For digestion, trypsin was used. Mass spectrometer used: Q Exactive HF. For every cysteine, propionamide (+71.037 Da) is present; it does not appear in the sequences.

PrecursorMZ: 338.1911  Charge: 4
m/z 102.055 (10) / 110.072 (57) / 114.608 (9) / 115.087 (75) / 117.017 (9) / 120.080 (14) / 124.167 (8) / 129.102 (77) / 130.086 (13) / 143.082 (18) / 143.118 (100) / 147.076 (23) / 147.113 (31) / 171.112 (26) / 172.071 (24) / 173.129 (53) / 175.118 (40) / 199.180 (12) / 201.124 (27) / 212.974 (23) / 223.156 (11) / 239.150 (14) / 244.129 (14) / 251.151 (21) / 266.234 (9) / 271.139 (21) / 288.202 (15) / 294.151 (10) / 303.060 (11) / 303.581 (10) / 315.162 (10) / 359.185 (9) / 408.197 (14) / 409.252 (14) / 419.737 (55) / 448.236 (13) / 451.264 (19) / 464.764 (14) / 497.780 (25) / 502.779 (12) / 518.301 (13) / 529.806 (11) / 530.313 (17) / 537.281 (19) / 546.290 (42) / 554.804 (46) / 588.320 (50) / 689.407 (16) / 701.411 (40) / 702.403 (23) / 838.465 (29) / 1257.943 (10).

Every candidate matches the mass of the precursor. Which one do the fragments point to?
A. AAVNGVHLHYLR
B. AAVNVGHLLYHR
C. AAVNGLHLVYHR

AAVNGVHLHYLR, listed as A. b and y ions matched to peaks: 10 for A, 8 for B and 5 for C.

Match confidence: near certain, 99%
Peak annotations: {"immonium H": 110.072, "a2": 115.087, "b2": 143.082, "y1": 175.118, "VNG internal": 271.139, "y2": 288.202, "NGVH internal": 408.197, "y6++": 419.737, "y3": 451.264, "y8++": 497.780, "y9-NH3++": 546.290, "y9++": 554.804, "y4": 588.320, "y5": 701.411, "y6": 838.465}